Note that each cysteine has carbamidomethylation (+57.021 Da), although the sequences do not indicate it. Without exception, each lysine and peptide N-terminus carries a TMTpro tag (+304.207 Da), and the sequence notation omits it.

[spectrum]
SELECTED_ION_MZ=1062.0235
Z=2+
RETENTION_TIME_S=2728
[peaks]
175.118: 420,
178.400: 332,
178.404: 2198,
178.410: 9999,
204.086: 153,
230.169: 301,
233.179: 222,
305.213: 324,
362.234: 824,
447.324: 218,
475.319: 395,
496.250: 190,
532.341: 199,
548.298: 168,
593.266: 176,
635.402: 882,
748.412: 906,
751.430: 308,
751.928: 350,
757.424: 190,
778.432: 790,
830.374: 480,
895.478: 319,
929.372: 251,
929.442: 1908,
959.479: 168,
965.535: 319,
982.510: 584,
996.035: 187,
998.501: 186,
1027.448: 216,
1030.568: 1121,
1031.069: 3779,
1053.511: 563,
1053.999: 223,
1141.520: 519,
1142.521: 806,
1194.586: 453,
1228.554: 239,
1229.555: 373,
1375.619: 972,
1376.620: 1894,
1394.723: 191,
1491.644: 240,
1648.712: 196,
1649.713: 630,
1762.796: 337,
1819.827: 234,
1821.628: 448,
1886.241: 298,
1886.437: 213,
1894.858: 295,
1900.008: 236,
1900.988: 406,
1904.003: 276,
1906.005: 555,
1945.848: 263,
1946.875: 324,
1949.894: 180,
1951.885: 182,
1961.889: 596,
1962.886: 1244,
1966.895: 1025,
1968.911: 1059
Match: GLGTDFSPDVGYNGYTR [confident, 99%]
Monoisotopic mass: 2122.0292 Da
Intensity explained: 23%
Bond coverage: 10 of 16
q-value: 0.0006
Protein: Presequence protease, mitochondrial (PITRM1, Q5JRX3)
Location: 369-385
Organism: Homo sapiens
Precursor neutral mass: 2122.032 Da
Cleavage: one end was not made by the enzyme
Residues whose order the peaks leave open: T4-D5, P8-D9, G11-N13, G14-T16
Interpreted peaks:
| m/z | ion |
|---|---|
| 175.12 | y1 |
| 305.21 | cleaved tag |
| 362.23 | b1 |
| 447.32 | a2 |
| 475.32 | b2 |
| 496.25 | y4 |
| 532.34 | b3 |
| 593.27 | y5-NH3 |
| 748.41 | b5 |
| 830.37 | y7 |
| 895.48 | b6 |
| 929.44 | y8 |
| 982.51 | b7 |
| 1027.45 | y9-NH3 |
| 1053.51 | prec-NH3^2+ |
| 1141.52 | y10 |
| 1194.59 | b9 |
| 1228.55 | y11 |
| 1375.62 | y12 |
| 1648.71 | y15 |

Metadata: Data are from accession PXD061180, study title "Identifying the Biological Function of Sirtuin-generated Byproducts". Biological source: Homo sapiens. Recorded for this sample: strain: HCT116; material: cell lysate; extract: soluble fraction after 48-58 °C heat gradient; multiplexed treatments: water control, O-acetyl-ADP-ribose, ADP-ribose, nicotinamide, NAD, AMP (1 mM each). Proteolytic enzyme: trypsin. Which instrument and fragmentation? Orbitrap Fusion Lumos and HCD.